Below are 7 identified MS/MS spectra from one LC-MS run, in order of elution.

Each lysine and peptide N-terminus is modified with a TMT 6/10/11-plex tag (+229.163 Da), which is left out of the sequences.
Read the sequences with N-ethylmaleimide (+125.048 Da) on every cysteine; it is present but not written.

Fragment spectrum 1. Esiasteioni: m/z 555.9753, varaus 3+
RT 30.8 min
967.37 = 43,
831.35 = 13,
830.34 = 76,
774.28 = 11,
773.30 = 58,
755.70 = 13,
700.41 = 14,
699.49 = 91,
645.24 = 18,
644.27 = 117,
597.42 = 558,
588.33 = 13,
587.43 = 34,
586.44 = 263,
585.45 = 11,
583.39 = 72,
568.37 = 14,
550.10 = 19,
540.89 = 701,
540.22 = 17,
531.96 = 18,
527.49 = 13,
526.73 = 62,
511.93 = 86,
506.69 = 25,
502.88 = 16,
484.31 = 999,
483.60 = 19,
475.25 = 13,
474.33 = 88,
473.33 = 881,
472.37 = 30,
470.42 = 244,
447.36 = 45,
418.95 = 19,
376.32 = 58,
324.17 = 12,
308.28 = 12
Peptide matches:
* ACDEGHIIPK, 0.99
Protein match: Isovaleryl-CoA dehydrogenase, mitochondrial (Ivd, Q9JHI5) | Residues: 347-356
Fragment annotation:
967.37 = 43 b6+,
831.35 = 13 b5+ M+1,
830.34 = 76 b5+,
774.28 = 11 b4+ M+1,
773.30 = 58 b4+,
755.70 = 13 none,
700.41 = 14 y4+ M+1,
699.49 = 91 y4+,
645.24 = 18 b3+ M+1,
644.27 = 117 b3+,
597.42 = 558 b8++,
588.33 = 13 none,
587.43 = 34 y3+ M+1,
586.44 = 263 y3+,
585.45 = 11 none,
583.39 = 72 none,
568.37 = 14 none,
550.10 = 19 none,
540.89 = 701 b7++,
540.22 = 17 none,
531.96 = 18 none,
527.49 = 13 none,
526.73 = 62 none,
511.93 = 86 y7++,
506.69 = 25 none,
502.88 = 16 none,
484.31 = 999 b6++,
483.60 = 19 none,
475.25 = 13 none,
474.33 = 88 y2+ M+1,
473.33 = 881 y2+,
472.37 = 30 none,
470.42 = 244 none,
447.36 = 45 y6++,
418.95 = 19 none,
376.32 = 58 y1+,
324.17 = 12 none,
308.28 = 12 none

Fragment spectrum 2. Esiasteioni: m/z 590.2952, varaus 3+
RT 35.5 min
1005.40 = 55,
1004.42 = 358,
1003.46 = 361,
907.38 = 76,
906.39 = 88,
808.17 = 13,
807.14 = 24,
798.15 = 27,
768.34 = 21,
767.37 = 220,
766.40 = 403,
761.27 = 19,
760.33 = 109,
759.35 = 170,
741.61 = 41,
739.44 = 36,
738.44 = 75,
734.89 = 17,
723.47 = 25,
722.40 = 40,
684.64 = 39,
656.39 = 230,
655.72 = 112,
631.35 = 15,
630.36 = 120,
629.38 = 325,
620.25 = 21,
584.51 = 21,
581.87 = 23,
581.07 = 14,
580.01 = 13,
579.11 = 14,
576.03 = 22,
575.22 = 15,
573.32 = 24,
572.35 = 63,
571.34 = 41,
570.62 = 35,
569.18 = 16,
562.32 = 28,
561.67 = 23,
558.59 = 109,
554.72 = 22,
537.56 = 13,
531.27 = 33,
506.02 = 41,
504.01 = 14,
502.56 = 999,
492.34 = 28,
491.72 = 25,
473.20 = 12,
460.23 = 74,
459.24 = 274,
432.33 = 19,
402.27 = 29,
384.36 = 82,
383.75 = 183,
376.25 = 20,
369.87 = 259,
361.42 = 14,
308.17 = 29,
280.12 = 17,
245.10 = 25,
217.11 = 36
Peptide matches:
* NDLGHPFCENLR, 0.99
Protein match: Glycogen debranching enzyme (Agl, F8VPN4) | Residues: 950-961
Fragment annotation:
1005.40 = 55 none,
1004.42 = 358 none,
1003.46 = 361 y7+,
907.38 = 76 none,
906.39 = 88 y6+,
808.17 = 13 none,
807.14 = 24 none,
798.15 = 27 none,
768.34 = 21 none,
767.37 = 220 b5+ M+1,
766.40 = 403 b5+,
761.27 = 19 none,
760.33 = 109 y5+ M+1,
759.35 = 170 y5+,
741.61 = 41 none,
739.44 = 36 none,
738.44 = 75 a5+,
734.89 = 17 none,
723.47 = 25 none,
722.40 = 40 none,
684.64 = 39 none,
656.39 = 230 none,
655.72 = 112 y10++,
631.35 = 15 none,
630.36 = 120 b4+ M+1,
629.38 = 325 b4+,
620.25 = 21 none,
584.51 = 21 none,
581.87 = 23 none,
581.07 = 14 none,
580.01 = 13 none,
579.11 = 14 none,
576.03 = 22 none,
575.22 = 15 none,
573.32 = 24 b3+ M+1,
572.35 = 63 b3+,
571.34 = 41 none,
570.62 = 35 none,
569.18 = 16 none,
562.32 = 28 none,
561.67 = 23 none,
558.59 = 109 none,
554.72 = 22 none,
537.56 = 13 none,
531.27 = 33 y4+,
506.02 = 41 none,
504.01 = 14 none,
502.56 = 999 y7++,
492.34 = 28 none,
491.72 = 25 none,
473.20 = 12 none,
460.23 = 74 b2+ M+1,
459.24 = 274 b2+,
432.33 = 19 none,
402.27 = 29 y3+,
384.36 = 82 none,
383.75 = 183 b5++,
376.25 = 20 none,
369.87 = 259 none,
361.42 = 14 none,
308.17 = 29 none,
280.12 = 17 none,
245.10 = 25 none,
217.11 = 36 none

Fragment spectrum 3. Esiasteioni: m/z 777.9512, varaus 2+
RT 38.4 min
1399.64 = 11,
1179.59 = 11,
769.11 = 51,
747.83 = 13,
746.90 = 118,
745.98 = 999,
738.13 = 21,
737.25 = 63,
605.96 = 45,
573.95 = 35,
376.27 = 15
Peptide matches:
* DRFWM[Oxidation]VVK, 0.90
Protein match: Mitochondrial amidoxime reducing component 2 (Mtarc2, Q922Q1) | Residues: 90-97
Fragment annotation:
1399.64 = 11 none,
1179.59 = 11 b7+,
769.11 = 51 parent-H2O++,
747.83 = 13 none,
746.90 = 118 none,
745.98 = 999 none,
738.13 = 21 none,
737.25 = 63 none,
605.96 = 45 y7++,
573.95 = 35 none,
376.27 = 15 y1+

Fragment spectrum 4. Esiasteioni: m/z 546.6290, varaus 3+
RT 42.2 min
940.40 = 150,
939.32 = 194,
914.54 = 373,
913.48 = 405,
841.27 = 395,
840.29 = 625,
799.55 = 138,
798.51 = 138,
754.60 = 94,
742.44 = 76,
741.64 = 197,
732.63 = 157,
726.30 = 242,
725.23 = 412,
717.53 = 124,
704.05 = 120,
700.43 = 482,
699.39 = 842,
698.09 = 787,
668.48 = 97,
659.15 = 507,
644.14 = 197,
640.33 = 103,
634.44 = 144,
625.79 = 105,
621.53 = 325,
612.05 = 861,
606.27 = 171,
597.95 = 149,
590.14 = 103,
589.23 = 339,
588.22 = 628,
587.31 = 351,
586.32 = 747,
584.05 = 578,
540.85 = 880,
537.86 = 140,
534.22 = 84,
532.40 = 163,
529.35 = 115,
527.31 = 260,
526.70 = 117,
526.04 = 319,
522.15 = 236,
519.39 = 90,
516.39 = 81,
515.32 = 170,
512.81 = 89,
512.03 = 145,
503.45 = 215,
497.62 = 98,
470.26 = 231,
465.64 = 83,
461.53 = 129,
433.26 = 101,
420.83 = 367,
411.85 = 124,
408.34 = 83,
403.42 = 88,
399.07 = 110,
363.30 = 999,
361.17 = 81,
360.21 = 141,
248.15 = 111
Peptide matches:
* TLAALVDHCQGR, 0.99
Protein match: Gamma-tubulin complex component 3 (Tubgcp3, P58854) | Residues: 378-389
Fragment annotation:
940.40 = 150 none,
939.32 = 194 y7+,
914.54 = 373 none,
913.48 = 405 b7+,
841.27 = 395 y6+ M+1,
840.29 = 625 y6+,
799.55 = 138 none,
798.51 = 138 b6+,
754.60 = 94 none,
742.44 = 76 none,
741.64 = 197 none,
732.63 = 157 b11++,
726.30 = 242 y5+ M+1,
725.23 = 412 y5+,
717.53 = 124 none,
704.05 = 120 b10++,
700.43 = 482 b5+ M+1,
699.39 = 842 b5+,
698.09 = 787 none,
668.48 = 97 none,
659.15 = 507 none,
644.14 = 197 none,
640.33 = 103 b9++,
634.44 = 144 none,
625.79 = 105 none,
621.53 = 325 none,
612.05 = 861 none,
606.27 = 171 none,
597.95 = 149 y10++,
590.14 = 103 none,
589.23 = 339 none,
588.22 = 628 y4+,
587.31 = 351 b4+ M+1,
586.32 = 747 b4+,
584.05 = 578 none,
540.85 = 880 parent-H2O+++,
537.86 = 140 none,
534.22 = 84 none,
532.40 = 163 none,
529.35 = 115 none,
527.31 = 260 none,
526.70 = 117 y8++,
526.04 = 319 b8++,
522.15 = 236 none,
519.39 = 90 none,
516.39 = 81 none,
515.32 = 170 b3+,
512.81 = 89 none,
512.03 = 145 none,
503.45 = 215 none,
497.62 = 98 none,
470.26 = 231 y7++,
465.64 = 83 none,
461.53 = 129 none,
433.26 = 101 none,
420.83 = 367 y6++,
411.85 = 124 none,
408.34 = 83 none,
403.42 = 88 none,
399.07 = 110 none,
363.30 = 999 y5++,
361.17 = 81 none,
360.21 = 141 y3+,
248.15 = 111 none

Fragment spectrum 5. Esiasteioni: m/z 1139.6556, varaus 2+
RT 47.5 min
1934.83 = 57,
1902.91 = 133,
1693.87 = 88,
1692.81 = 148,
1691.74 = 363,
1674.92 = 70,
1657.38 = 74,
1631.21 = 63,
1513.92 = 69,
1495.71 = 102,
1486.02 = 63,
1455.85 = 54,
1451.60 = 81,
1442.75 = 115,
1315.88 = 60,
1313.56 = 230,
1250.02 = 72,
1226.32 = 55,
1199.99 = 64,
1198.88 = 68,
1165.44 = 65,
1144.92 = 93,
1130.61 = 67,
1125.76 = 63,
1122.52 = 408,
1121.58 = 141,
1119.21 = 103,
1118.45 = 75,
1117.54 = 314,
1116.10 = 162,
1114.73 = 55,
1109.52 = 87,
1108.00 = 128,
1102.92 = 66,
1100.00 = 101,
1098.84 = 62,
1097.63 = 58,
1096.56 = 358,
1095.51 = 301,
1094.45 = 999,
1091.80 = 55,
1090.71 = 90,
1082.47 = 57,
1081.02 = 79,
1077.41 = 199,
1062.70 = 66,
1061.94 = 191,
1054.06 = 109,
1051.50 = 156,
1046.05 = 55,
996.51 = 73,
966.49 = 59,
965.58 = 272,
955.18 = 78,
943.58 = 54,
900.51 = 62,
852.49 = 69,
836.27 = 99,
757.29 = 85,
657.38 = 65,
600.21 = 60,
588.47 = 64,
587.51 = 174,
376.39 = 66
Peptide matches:
* KPSENLADEAFLEK, 0.99
Protein match: Uncharacterized aarF domain-containing protein kinase 2 (Adck2, Q6NSR3) | Residues: 255-268
Fragment annotation:
1934.83 = 57 none,
1902.91 = 133 b13+,
1693.87 = 88 none,
1692.81 = 148 y13+ M+1,
1691.74 = 363 y13+,
1674.92 = 70 none,
1657.38 = 74 none,
1631.21 = 63 none,
1513.92 = 69 b10+,
1495.71 = 102 b10-H2O+,
1486.02 = 63 none,
1455.85 = 54 none,
1451.60 = 81 none,
1442.75 = 115 b9+,
1315.88 = 60 none,
1313.56 = 230 b8+,
1250.02 = 72 none,
1226.32 = 55 none,
1199.99 = 64 none,
1198.88 = 68 none,
1165.44 = 65 none,
1144.92 = 93 none,
1130.61 = 67 parent-H2O++,
1125.76 = 63 none,
1122.52 = 408 none,
1121.58 = 141 none,
1119.21 = 103 none,
1118.45 = 75 none,
1117.54 = 314 none,
1116.10 = 162 none,
1114.73 = 55 none,
1109.52 = 87 b6-H2O+,
1108.00 = 128 none,
1102.92 = 66 none,
1100.00 = 101 none,
1098.84 = 62 none,
1097.63 = 58 none,
1096.56 = 358 none,
1095.51 = 301 none,
1094.45 = 999 none,
1091.80 = 55 none,
1090.71 = 90 none,
1082.47 = 57 none,
1081.02 = 79 none,
1077.41 = 199 none,
1062.70 = 66 none,
1061.94 = 191 none,
1054.06 = 109 none,
1051.50 = 156 none,
1046.05 = 55 none,
996.51 = 73 b5-H2O+,
966.49 = 59 y6+ M+1,
965.58 = 272 y6+,
955.18 = 78 none,
943.58 = 54 none,
900.51 = 62 b4+,
852.49 = 69 none,
836.27 = 99 y5+,
757.29 = 85 b10++,
657.38 = 65 b8++,
600.21 = 60 y3-H2O+,
588.47 = 64 b1+ M+1,
587.51 = 174 b1+,
376.39 = 66 y1+

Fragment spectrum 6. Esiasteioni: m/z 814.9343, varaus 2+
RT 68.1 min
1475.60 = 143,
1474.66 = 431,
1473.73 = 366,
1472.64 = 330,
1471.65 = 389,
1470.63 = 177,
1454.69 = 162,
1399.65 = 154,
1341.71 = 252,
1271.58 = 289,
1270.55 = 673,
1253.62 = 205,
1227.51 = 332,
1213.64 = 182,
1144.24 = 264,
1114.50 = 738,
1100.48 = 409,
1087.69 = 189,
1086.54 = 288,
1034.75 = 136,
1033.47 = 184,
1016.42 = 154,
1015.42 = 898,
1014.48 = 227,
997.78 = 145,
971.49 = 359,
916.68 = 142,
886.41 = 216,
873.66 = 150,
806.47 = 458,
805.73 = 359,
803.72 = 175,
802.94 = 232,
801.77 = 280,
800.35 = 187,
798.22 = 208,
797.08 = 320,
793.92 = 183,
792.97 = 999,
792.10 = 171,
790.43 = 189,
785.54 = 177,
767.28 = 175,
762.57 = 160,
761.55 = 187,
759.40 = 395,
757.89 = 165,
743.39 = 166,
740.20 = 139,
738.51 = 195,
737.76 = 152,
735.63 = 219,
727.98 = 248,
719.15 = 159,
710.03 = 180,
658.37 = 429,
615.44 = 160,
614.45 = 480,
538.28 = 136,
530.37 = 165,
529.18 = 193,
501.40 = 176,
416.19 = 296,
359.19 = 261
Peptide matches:
* EGIECEVINLR, 0.99
Protein match: Pyruvate dehydrogenase E1 component subunit beta, mitochondrial (Pdhb, Q9D051) | Residues: 259-269
Fragment annotation:
1475.60 = 143 none,
1474.66 = 431 none,
1473.73 = 366 none,
1472.64 = 330 none,
1471.65 = 389 none,
1470.63 = 177 none,
1454.69 = 162 b10+,
1399.65 = 154 none,
1341.71 = 252 b9+,
1271.58 = 289 y10+ M+1,
1270.55 = 673 y10+,
1253.62 = 205 y10-NH3+,
1227.51 = 332 b8+,
1213.64 = 182 y9+,
1144.24 = 264 none,
1114.50 = 738 b7+,
1100.48 = 409 y8+,
1087.69 = 189 none,
1086.54 = 288 a7+,
1034.75 = 136 none,
1033.47 = 184 none,
1016.42 = 154 b6+ M+1,
1015.42 = 898 b6+,
1014.48 = 227 none,
997.78 = 145 none,
971.49 = 359 y7+,
916.68 = 142 none,
886.41 = 216 b5+,
873.66 = 150 none,
806.47 = 458 none,
805.73 = 359 parent-H2O++,
803.72 = 175 none,
802.94 = 232 none,
801.77 = 280 none,
800.35 = 187 none,
798.22 = 208 none,
797.08 = 320 none,
793.92 = 183 none,
792.97 = 999 none,
792.10 = 171 none,
790.43 = 189 none,
785.54 = 177 none,
767.28 = 175 none,
762.57 = 160 none,
761.55 = 187 none,
759.40 = 395 none,
757.89 = 165 none,
743.39 = 166 y6+,
740.20 = 139 none,
738.51 = 195 none,
737.76 = 152 none,
735.63 = 219 none,
727.98 = 248 none,
719.15 = 159 none,
710.03 = 180 none,
658.37 = 429 b4+,
615.44 = 160 y5+ M+1,
614.45 = 480 y5+,
538.28 = 136 none,
530.37 = 165 none,
529.18 = 193 b3+,
501.40 = 176 a3+,
416.19 = 296 b2+,
359.19 = 261 b1+

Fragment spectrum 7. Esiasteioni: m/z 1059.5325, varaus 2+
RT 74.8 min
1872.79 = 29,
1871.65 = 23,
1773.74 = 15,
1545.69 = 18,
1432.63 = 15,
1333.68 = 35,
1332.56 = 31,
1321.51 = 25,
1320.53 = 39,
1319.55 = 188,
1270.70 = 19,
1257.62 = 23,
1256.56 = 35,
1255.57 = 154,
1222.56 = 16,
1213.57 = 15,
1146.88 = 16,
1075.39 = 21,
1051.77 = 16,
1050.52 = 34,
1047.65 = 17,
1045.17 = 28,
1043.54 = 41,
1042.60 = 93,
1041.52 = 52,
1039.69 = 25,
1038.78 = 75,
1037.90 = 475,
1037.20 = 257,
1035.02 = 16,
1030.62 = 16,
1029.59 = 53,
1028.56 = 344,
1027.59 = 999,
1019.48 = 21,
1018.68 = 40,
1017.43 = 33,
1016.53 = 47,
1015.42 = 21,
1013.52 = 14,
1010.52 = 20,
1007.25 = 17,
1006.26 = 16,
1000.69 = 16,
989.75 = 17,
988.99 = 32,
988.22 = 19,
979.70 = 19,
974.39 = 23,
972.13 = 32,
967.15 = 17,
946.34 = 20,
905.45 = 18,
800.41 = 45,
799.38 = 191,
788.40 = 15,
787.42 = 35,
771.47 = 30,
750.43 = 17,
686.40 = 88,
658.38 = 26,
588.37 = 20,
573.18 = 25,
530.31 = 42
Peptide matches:
* DCLIPM[Oxidation]GITSENVAER, 0.90
Protein match: 3-ketoacyl-CoA thiolase B, peroxisomal (Acaa1b, Q8VCH0) | Residues: 176-191
Fragment annotation:
1872.79 = 29 none,
1871.65 = 23 none,
1773.74 = 15 none,
1545.69 = 18 none,
1432.63 = 15 none,
1333.68 = 35 none,
1332.56 = 31 none,
1321.51 = 25 none,
1320.53 = 39 y12+ M+1,
1319.55 = 188 y12+,
1270.70 = 19 none,
1257.62 = 23 none,
1256.56 = 35 none,
1255.57 = 154 none,
1222.56 = 16 none,
1213.57 = 15 none,
1146.88 = 16 none,
1075.39 = 21 y10+,
1051.77 = 16 none,
1050.52 = 34 parent-H2O++,
1047.65 = 17 none,
1045.17 = 28 none,
1043.54 = 41 none,
1042.60 = 93 none,
1041.52 = 52 none,
1039.69 = 25 none,
1038.78 = 75 none,
1037.90 = 475 none,
1037.20 = 257 none,
1035.02 = 16 none,
1030.62 = 16 none,
1029.59 = 53 none,
1028.56 = 344 none,
1027.59 = 999 none,
1019.48 = 21 y9+ M+1,
1018.68 = 40 y9+,
1017.43 = 33 none,
1016.53 = 47 none,
1015.42 = 21 a6+,
1013.52 = 14 none,
1010.52 = 20 none,
1007.25 = 17 none,
1006.26 = 16 none,
1000.69 = 16 none,
989.75 = 17 none,
988.99 = 32 none,
988.22 = 19 none,
979.70 = 19 none,
974.39 = 23 none,
972.13 = 32 none,
967.15 = 17 none,
946.34 = 20 none,
905.45 = 18 none,
800.41 = 45 b4+ M+1,
799.38 = 191 b4+,
788.40 = 15 y7-NH3+ M+1,
787.42 = 35 y7-NH3+,
771.47 = 30 a4+,
750.43 = 17 none,
686.40 = 88 b3+,
658.38 = 26 a3+,
588.37 = 20 y5+,
573.18 = 25 b2+,
530.31 = 42 none

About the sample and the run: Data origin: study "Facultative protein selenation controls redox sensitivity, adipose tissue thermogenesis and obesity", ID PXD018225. The specimen is from Mus musculus. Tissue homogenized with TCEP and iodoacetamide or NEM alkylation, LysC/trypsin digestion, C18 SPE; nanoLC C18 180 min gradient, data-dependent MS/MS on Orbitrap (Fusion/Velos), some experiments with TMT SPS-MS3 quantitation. Peptides were generated by digestion with trypsin. Peptides were fragmented with CID and the spectra were recorded on LTQ Orbitrap Velos. Fragments were measured at unit resolution, so match them within 0.5 m/z.